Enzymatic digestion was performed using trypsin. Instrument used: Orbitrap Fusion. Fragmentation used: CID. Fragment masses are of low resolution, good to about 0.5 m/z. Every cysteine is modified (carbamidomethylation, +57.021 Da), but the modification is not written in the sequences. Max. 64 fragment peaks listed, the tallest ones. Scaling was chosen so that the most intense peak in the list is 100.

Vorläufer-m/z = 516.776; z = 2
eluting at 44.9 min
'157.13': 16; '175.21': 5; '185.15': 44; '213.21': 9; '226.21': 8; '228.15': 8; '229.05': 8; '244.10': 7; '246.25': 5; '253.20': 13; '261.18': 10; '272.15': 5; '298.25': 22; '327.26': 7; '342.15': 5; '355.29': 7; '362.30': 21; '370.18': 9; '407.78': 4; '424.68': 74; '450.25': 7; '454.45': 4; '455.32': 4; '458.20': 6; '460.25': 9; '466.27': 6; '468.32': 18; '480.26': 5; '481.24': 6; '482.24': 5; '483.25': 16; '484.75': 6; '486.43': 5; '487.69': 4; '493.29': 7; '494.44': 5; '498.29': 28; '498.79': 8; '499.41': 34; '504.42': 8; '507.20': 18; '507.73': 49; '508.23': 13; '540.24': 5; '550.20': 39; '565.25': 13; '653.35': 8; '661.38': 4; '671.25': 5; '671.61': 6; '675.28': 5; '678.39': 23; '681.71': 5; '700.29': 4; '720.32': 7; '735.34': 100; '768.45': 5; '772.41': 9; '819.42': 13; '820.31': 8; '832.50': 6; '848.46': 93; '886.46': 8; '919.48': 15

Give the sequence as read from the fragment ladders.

The precursor m/z of 516.776 at charge 2+ translates to a neutral mass of 1031.537 Da.

From a start of water plus a proton (19.018), the y ions read from the C-terminal end:
y2 261.18: +242.16 = a gap, perhaps E + L/I, or K/Q + N
y3 362.30: +101.12 = T
y4 493.29: +130.99 = M
y5 550.20: +56.91 = G
y6 678.39: +128.19 = K/Q
y7 735.34: +56.95 = G
y8 848.46: +113.12 = L/I
y9 919.48: +71.02 = A
Beyond the last y ion, up to the whole peptide (MH+): 113.06 = L/I

b series, read from the N-terminus, beginning at a proton (1.007):
b2 185.15: +184.14 = a gap, perhaps A + L/I, or P + S
b3 298.25: +113.10 = L/I
b4 355.29: +57.04 = G
b5 483.25: +127.96 = K/Q
b6 540.24: +56.99 = G
b7 671.25: +131.01 = M
b8 772.41: +101.16 = T
b9 886.46: +114.05 = N
Final b -> MH+ less water: 128.07 = K/Q

LALGQGMTNK matches; calculated mass 1031.543 Da. The steps do not tell L from I or K from Q, so the letters chosen there are not shown by the ladders.

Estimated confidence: secure
Assignments: y7 = 735.34, y8 = 848.46, y8++ = 424.68, precursor-H2O++ = 507.73, b2 = 185.15, y5 = 550.20, y6 = 678.39, b3 = 298.25, y3 = 362.30, a2 = 157.13, b5 = 483.25, y9 = 919.48, y2 = 261.18, b8 = 772.41, y9++ = 460.25, b9 = 886.46, b7-H2O = 653.35, a4 = 327.26, b4 = 355.29, y4 = 493.29, y2-NH3 = 244.10, b5-NH3 = 466.27, b7 = 671.25, b6 = 540.24, y6-NH3 = 661.38